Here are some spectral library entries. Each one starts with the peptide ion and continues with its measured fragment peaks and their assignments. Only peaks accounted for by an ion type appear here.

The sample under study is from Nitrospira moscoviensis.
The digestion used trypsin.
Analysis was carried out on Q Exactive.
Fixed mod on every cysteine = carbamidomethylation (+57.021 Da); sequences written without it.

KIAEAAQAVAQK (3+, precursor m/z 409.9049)
86.0967 58 immonium L/I
101.0710 69 immonium Q
129.1018 100 y1-H2O
130.0857 47 y1-NH3
147.1121 81 y1
257.1587 18 b5^2
272.1229 17 internal AEA
275.1698 15 y2
346.2068 62 y3
442.2615 16 b4
445.2762 30 y4
485.3088 17 a5
513.2996 43 b5
516.3131 31 y5
584.3353 21 b6
627.3441 23 y6-NH3
Estimated probability: 0.99

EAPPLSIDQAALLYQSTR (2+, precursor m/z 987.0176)
167.1166 10 internal PP-CO
175.1173 23 y1
183.1479 35 internal PL-CO
195.1127 10 internal PP
201.0846 12 b2
211.1421 20 internal PL
298.1743 14 internal PLS
308.1952 20 internal PPL
395.2269 14 internal PPLS
491.2541 11 y4
623.3394 26 internal PPLSID
654.3266 15 y5
767.4067 20 y6
829.4467 9 y15-H2O^2
880.4798 15 y7
886.9756 100 y16^2
951.5173 20 y8
1022.5560 23 y9
1150.6174 27 y10
1265.6456 35 y11
1465.7515 21 y13
1675.8906 13 y15
Estimated probability: 0.99

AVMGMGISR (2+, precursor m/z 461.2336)
72.0812 49 immonium V
86.0966 24 immonium L/I
104.0528 55 immonium M
112.0865 3 immonium R-NH3
143.1173 100 a2
171.1119 37 b2
175.1182 15 y1
189.0682 9 internal MG
245.1231 8 y2-NH3
246.0899 3 internal GMG
262.1509 4 y2
432.2567 18 y4
563.2990 10 y5
620.3157 44 y6
751.3546 42 y7
Estimated probability: 0.99

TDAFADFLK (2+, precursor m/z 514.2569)
74.0604 37 a1
84.0810 11 immonium K-NH3
86.0966 100 immonium L/I
120.0804 31 immonium F
129.1018 15 y1-H2O
130.0861 8 y1-NH3
147.1118 18 y1
189.0864 29 a2
191.1170 9 internal AF-CO
217.0809 57 b2
219.1122 10 internal AF
260.1955 10 y2
288.1185 10 b3
334.1374 23 internal DAF
405.1741 7 internal DAFA
407.2625 9 y3
522.2861 7 y4
593.3228 13 y5
740.3853 8 y6
811.4218 8 y7
Estimated probability: 0.99